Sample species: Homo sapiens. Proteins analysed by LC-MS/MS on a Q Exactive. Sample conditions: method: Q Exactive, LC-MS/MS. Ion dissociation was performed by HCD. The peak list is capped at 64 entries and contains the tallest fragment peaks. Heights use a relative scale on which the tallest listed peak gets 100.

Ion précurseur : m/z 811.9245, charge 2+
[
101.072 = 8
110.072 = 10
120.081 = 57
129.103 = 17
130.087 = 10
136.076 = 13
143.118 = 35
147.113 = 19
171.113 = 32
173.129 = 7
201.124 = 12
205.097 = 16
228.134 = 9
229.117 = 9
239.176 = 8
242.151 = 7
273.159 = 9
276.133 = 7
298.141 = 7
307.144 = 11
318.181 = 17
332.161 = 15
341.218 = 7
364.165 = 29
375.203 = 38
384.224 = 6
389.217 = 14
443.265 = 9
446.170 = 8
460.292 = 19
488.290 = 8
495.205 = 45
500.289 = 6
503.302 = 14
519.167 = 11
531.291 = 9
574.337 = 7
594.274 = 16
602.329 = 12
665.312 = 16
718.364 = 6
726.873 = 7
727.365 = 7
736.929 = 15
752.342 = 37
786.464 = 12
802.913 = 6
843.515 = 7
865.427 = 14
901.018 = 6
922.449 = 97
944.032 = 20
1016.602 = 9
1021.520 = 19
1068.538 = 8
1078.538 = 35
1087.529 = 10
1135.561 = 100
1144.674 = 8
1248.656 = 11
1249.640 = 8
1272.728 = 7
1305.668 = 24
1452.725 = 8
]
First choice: AVFGLGGVGLSAVMGC[+57.0215]K
Confidence: 99%
Modified residues: carbamidomethylation on C16
Molecular formula: C71H119N19O20S2
Calculated mass: 1621.8320 Da
Measured neutral mass: 1621.834 Da
Residues whose order the peaks leave open: A1-V2
Peak assignments: Imm-F at 120.081, y1-H2O at 129.103, y1-NH3 at 130.087, a2 at 143.118, y1 at 147.113, b2 at 171.113, internal LS-CO at 173.129, internal LS at 201.124, internal FG at 205.097, internal GLG at 228.134, y2 at 307.144, b3 at 318.181, y3 at 364.165, b4 at 375.203, a5 at 460.292, b5 at 488.290, y4 at 495.205, a7 at 574.337, y5 at 594.274, b7 at 602.329, y6 at 665.312, y15-NH3²⁺ at 718.364, y15²⁺ at 726.873, y7 at 752.342, precursor-H2O²⁺ at 802.913, y8 at 865.427, y9 at 922.449, y10 at 1021.520, y11 at 1078.538, y12 at 1135.561, y13 at 1248.656, y14 at 1305.668, y15 at 1452.725